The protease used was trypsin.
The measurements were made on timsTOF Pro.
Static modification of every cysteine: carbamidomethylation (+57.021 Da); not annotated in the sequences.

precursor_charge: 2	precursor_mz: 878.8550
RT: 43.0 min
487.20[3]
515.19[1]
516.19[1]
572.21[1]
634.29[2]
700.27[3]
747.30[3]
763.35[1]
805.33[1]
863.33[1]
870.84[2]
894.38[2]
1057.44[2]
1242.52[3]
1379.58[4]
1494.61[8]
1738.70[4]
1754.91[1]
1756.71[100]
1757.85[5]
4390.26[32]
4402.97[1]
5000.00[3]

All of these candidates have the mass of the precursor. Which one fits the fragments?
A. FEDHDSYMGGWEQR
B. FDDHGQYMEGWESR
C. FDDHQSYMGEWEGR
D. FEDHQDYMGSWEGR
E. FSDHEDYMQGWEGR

Candidate B. A count of matched b and y ions gives 1 for A, 12 for B, 5 for C, 2 for D and 2 for E.

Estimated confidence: very strong, 99%
Peak assignments: 487.20 -> a4; 515.19 -> b4; 572.21 -> b5; 634.29 -> y5; 700.27 -> b6; 763.35 -> y6; 805.33 -> y13++; 863.33 -> b7; 894.38 -> y7; 1057.44 -> y8; 1242.52 -> y10; 1379.58 -> y11; 1494.61 -> y12; 1756.71 -> p